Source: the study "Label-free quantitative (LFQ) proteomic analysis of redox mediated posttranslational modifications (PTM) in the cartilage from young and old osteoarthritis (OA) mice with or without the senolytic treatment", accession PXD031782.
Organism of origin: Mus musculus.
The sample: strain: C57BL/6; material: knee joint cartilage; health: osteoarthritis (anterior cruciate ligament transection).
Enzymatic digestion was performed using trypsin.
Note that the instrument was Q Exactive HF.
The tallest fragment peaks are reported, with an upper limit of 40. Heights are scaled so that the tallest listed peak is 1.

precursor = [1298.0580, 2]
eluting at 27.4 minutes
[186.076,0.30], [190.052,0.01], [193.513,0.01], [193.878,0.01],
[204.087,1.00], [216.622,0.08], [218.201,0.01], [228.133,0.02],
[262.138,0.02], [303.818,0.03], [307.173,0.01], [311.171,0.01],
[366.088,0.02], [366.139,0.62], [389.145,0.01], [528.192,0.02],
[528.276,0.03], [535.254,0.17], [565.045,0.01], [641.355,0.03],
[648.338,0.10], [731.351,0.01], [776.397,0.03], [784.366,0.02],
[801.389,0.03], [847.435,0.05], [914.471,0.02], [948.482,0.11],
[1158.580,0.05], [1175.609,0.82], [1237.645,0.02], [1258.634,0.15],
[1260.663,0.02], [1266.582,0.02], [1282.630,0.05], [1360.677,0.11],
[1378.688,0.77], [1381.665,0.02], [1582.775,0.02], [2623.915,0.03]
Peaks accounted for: 186.076 (HexNAc-H2O) | 204.087 (HexNAc) | 228.133 (b2) | 262.138 (y2) | 311.171 (b3-H2O) | 366.139 (HexHexNAc) | 389.145 (internal C[Carbamidomethyl]ID) | 528.192 (Hex2HexNAc) | 528.276 (b5) | 535.254 (y4) | 641.355 (b6) | 648.338 (y5) | 776.397 (y6) | 784.366 (b7-NH3) | 801.389 (b7) | 847.435 (y7) | 914.471 (b8) | 948.482 (y8) | 1175.609 (Y0) | 1378.688 (Y1)
Candidate: N[Glycan:HexNAc3Hex5]ITAQIC[Carbamidomethyl]IDK
ID confidence: 0.90
Could also be: n/a
Mods: an N-glycan of composition HexNAc3Hex5 on N1 and carbamidomethylation on C7
Share of listed intensity explained: 86%
Protein: Collagen alpha-1(VI) chain (Col6a1, Q04857)
Position in protein: 801-810
Species: Mus musculus
Residues whose order the peaks leave open: N1-I2, D9-K10